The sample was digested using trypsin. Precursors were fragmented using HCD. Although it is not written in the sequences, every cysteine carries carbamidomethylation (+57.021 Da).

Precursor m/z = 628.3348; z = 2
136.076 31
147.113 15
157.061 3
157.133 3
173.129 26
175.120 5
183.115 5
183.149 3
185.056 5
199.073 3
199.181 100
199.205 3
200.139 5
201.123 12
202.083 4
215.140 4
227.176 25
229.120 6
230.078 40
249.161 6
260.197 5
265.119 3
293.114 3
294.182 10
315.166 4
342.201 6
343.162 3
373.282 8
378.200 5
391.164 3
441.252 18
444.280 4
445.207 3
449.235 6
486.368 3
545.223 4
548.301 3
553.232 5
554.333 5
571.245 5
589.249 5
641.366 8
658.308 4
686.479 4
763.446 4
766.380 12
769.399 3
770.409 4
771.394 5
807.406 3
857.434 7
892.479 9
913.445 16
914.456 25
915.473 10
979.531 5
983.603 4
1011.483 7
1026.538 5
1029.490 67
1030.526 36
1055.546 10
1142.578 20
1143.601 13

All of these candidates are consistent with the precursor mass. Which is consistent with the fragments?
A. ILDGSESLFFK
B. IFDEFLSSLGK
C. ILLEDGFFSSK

A, namely ILDGSESLFFK.

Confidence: near certain
Matched peaks:
| m/z | ion |
|---|---|
| 147.113 | y1 |
| 173.129 | SL-CO internal |
| 183.115 | SL-H2O internal |
| 199.181 | a2 |
| 201.123 | SL internal |
| 227.176 | b2 |
| 229.120 | LD internal |
| 294.182 | y2 |
| 342.201 | b3 |
| 441.252 | y3 |
| 554.333 | y4 |
| 641.366 | y5 |
| 770.409 | y6 |
| 857.434 | y7 |
| 914.456 | y8 |
| 1011.483 | y9-H2O |
| 1029.490 | y9 |
| 1142.578 | y10 |
Likely also present: IIDNDSLILLK, charge 2, m/z 628.88; its peaks: y2 260.197, y3 373.282, y4 486.368, b6 658.308, y6 686.479, b7 771.394